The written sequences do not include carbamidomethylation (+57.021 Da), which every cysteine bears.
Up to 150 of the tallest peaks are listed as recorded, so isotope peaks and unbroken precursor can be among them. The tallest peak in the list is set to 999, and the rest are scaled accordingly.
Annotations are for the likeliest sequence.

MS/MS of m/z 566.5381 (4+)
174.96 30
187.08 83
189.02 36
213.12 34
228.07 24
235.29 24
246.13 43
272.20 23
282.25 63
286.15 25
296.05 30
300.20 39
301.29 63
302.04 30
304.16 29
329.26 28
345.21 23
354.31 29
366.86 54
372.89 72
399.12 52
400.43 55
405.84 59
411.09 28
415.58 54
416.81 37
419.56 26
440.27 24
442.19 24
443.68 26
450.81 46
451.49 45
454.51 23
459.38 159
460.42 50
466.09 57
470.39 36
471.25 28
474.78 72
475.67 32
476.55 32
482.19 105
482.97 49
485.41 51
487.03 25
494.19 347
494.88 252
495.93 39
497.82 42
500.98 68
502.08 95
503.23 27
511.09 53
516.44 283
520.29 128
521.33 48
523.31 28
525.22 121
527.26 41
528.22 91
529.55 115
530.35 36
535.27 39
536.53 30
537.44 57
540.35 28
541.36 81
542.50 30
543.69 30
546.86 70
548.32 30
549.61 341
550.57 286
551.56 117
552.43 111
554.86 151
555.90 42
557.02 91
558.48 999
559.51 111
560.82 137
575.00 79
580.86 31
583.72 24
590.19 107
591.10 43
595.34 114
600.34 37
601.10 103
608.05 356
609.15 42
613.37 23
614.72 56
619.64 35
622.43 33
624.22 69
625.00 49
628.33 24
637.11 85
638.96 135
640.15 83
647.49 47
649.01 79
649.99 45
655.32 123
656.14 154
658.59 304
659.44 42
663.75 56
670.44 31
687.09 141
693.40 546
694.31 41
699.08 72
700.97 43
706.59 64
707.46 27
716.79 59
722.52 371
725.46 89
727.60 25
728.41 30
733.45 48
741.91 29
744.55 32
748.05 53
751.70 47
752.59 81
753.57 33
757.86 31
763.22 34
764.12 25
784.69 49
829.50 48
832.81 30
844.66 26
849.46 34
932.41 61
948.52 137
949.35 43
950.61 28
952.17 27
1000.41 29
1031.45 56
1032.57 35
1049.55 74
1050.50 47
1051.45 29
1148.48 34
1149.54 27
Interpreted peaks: y4 (482.19), y5 (595.34), y7 (829.50), y9^2+ (494.19), y10^2+ (558.48), y11^2+ (608.05), y12^2+ (658.59), y14^2+ (752.59), y14^3+ (502.08), y16^3+ (601.10), y17^3+ (655.32), y18^3+ (693.40), b2 (187.08), b3 (300.20), b5 (600.34), b8 (948.52), b9 (1049.55), b9^2+ (525.22), b10 (1148.48), b11^2+ (638.96), b15^3+ (557.02), b8 13C (949.35), b9 13C (1050.50), b10 13C (1149.54)
Top candidate: VSIYHCGMTVQSAPHLGHIR 99%
Modified residues: only the fixed ones | Elemental formula: C98H155N31O27S2 | Precursor mass error: +3.7 ppm | Matched intensity: 35% | Cleavages seen: 12 of 19 | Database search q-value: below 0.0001 | Protein's organism: Cutibacterium granulosum

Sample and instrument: Source organism: Cutibacterium granulosum DSM 20700. Digestion enzyme: trypsin. How were the spectra acquired? On Orbitrap Fusion Lumos, using CID. Expect fragment mass errors of up to 0.5 m/z.